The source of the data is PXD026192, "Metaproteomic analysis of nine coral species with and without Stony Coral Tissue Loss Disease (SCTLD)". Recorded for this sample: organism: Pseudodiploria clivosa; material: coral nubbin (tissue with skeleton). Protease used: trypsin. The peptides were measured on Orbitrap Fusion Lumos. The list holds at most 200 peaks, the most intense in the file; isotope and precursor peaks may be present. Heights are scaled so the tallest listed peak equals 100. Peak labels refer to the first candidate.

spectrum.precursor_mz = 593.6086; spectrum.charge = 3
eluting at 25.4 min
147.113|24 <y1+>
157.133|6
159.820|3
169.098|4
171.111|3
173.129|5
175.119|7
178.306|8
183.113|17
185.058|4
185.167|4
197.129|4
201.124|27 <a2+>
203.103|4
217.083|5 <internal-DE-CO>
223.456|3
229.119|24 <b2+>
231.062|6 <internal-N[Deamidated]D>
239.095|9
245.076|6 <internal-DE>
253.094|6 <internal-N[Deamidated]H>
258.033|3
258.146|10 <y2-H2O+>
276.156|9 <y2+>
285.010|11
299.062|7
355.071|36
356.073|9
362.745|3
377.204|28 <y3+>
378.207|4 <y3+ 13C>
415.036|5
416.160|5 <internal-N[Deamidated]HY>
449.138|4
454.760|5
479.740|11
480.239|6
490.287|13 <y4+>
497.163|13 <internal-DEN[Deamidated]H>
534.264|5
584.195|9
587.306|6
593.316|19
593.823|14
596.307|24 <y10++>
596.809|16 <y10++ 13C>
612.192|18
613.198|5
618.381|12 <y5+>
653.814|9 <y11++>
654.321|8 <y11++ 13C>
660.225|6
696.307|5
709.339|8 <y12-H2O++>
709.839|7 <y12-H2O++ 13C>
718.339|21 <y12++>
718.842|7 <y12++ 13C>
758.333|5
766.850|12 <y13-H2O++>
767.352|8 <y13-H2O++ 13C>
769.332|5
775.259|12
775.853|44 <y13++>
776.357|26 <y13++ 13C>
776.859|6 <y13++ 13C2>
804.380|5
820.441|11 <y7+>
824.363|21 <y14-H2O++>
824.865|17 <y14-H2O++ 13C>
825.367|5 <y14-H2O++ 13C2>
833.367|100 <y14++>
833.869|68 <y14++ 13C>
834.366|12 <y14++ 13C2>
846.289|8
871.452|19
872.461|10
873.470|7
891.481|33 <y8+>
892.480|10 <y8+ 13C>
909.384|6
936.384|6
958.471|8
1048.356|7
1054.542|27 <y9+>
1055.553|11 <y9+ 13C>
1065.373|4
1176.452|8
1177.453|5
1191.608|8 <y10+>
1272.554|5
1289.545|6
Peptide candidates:
* LN[Deamidated]DEN[Deamidated]HYASDKITEK (very strong, 99%)
Mods: deamidation on N2 and deamidation on N5
Monoisotopic mass: 1777.8006 Da
Explained intensity: 64%
Bonds covered: 13 of 14
Neutral mass: 1777.804 Da